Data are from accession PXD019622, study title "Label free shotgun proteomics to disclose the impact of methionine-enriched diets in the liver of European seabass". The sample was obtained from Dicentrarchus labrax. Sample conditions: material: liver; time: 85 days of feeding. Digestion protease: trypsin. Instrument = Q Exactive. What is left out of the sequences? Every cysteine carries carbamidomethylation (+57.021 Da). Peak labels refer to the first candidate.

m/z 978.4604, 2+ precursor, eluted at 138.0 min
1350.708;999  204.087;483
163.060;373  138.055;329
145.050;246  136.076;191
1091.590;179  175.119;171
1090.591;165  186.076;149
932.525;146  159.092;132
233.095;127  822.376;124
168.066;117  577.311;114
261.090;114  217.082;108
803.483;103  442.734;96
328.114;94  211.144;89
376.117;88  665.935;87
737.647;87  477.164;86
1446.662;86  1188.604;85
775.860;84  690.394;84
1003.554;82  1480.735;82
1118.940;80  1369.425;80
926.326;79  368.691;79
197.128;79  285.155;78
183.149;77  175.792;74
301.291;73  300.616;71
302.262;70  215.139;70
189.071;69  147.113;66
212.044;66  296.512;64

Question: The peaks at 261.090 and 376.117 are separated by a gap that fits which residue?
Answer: The gap comes to 115.027. The residue that fits is aspartate (D), residue mass 115.027.

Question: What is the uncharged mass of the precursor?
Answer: 1954.906 Da, calculated as (m/z − 1.00728) × 2.

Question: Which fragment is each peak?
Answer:
ion	m/z
y1	175.119
y5	577.311
y6	690.394
y7	803.483
y8	932.525
y9	1003.554
y10	1090.591
y12	1350.708
b2	261.090
b3	376.117
b4	477.164
a2	233.095
Imm-Y	136.076
y10 isotope	1091.590

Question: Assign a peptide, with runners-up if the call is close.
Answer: MEDTEPYSAELLSAMIR (confidence 99%)